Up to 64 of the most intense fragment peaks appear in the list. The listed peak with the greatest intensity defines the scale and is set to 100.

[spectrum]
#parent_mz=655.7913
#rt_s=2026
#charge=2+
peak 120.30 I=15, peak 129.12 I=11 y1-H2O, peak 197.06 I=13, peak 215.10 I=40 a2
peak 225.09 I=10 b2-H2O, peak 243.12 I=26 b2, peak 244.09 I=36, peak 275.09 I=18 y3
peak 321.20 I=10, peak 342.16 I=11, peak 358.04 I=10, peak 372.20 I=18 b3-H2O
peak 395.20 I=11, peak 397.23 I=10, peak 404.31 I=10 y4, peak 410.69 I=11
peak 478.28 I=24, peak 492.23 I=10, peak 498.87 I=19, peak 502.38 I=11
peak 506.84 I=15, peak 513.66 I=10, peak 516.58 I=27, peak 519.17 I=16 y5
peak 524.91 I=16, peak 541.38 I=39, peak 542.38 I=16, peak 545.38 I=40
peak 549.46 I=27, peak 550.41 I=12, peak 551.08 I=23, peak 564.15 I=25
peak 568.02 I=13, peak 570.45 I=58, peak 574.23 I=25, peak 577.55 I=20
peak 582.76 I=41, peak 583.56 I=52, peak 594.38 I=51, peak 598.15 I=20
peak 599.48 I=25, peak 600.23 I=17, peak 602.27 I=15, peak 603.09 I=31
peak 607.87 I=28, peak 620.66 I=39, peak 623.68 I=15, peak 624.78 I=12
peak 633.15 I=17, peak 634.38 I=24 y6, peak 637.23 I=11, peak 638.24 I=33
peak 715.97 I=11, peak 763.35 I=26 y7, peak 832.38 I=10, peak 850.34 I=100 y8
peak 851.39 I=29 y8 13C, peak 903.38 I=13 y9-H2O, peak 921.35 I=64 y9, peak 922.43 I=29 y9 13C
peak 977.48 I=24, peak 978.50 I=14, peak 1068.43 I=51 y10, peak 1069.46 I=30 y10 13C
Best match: ELFASEDDEAGK (99%)
Mods: none
Molecular formula: C55H83N13O24
Theoretical neutral mass: 1309.5674 Da
Bonds covered: 8 of 11
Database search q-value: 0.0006

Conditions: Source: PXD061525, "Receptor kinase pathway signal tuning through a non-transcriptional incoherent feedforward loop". Sample origin: Arabidopsis thaliana. The study asks how CLE45 peptide signalling through the receptor kinase BAM3 regulates its downstream effector MAKR5 in Arabidopsis vascular development. MAKR5-GFP was immunoprecipitated from wild-type or bam3-2 backgrounds after mock or CLE45 treatment in three experiments (roots, seedlings, VISUAL-assay cotyledons). Interactors and MAKR5 phosphorylation were analysed by LC-MS/MS. The proteins underwent trypsin digestion. MS/MS acquired on Orbitrap Fusion. Low-resolution MS/MS; allow 0.5 m/z on fragment masses.